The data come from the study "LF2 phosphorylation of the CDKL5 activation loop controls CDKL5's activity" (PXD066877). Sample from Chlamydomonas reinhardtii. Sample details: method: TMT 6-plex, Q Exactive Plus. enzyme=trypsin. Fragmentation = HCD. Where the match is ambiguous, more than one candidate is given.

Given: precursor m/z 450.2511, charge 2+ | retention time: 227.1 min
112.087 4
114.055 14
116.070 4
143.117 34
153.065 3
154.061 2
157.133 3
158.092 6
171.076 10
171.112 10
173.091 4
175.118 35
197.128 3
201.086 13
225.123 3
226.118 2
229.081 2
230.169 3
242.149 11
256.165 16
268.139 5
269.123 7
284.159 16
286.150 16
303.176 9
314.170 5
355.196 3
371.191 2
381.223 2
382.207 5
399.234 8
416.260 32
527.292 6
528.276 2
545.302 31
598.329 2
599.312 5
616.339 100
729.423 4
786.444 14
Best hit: [Acetyl]-AGLAELQR
Estimated confidence: 98%
Other contenders: none found
Modifications: acetylation on the N-terminus
Chemical formula: C38H66N12O13
Explained intensity: 91%
Bonds covered: 7 of 7
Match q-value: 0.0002
Neutral mass: 898.488 Da
What each peak is:
m/z 112.087: imm R-NH3
m/z 114.055: b1
m/z 143.117: internal-GL-CO
m/z 153.065: b2-H2O
m/z 158.092: y1-NH3
m/z 171.076: b2
m/z 171.112: internal-GL
m/z 173.091: internal-AE-CO
m/z 175.118: y1
m/z 201.086: internal-AE
m/z 242.149: internal-LQ
m/z 256.165: a3
m/z 284.159: b3
m/z 286.150: y2-NH3
m/z 303.176: y2
m/z 314.170: internal-LAE
m/z 355.196: b4
m/z 371.191: internal-ELQ
m/z 399.234: y3-NH3
m/z 416.260: y3
m/z 527.292: y4-H2O
m/z 528.276: y4-NH3
m/z 545.302: y4
m/z 598.329: y5-H2O
m/z 599.312: y5-NH3
m/z 616.339: y5
m/z 729.423: y6
m/z 786.444: y7